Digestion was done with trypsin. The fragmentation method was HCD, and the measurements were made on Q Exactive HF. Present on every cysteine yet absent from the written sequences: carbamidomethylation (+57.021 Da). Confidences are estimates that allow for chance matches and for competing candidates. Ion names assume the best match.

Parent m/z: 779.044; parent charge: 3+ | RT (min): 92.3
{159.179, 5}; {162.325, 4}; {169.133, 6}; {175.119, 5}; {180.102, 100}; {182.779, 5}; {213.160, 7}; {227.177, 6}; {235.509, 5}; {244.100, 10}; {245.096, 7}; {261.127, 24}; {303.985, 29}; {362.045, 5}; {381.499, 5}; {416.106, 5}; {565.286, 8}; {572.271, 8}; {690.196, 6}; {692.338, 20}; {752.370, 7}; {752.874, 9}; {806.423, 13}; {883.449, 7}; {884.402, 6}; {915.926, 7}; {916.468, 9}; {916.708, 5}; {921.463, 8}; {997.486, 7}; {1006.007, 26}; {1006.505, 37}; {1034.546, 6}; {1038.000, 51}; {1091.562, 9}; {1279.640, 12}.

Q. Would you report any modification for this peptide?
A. Yes, specifically oxidation on M2 and oxidation on M4.

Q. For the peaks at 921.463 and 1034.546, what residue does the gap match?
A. With a residue mass of 113.084, leucine or isoleucine (L/I) matches the gap of 113.083.

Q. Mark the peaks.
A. 175.119 = y1; 565.286 = y4; 806.423 = y6; 921.463 = y7; 1034.546 = y8; 1091.562 = y9; 1279.640 = y11; 752.370 = y13++; 1038.000 = y18++; 692.338 = y18+++; 261.127 = b2; 572.271 = b10++; 1006.007 = y18-CH4SO++; 752.874 = y13++ iso1; 1006.505 = y18-CH4SO++ iso1

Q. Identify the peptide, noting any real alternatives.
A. LM[+15.9949]PM[+15.9949]VLDSHSTGIDLQFWGR
ID confidence: 99%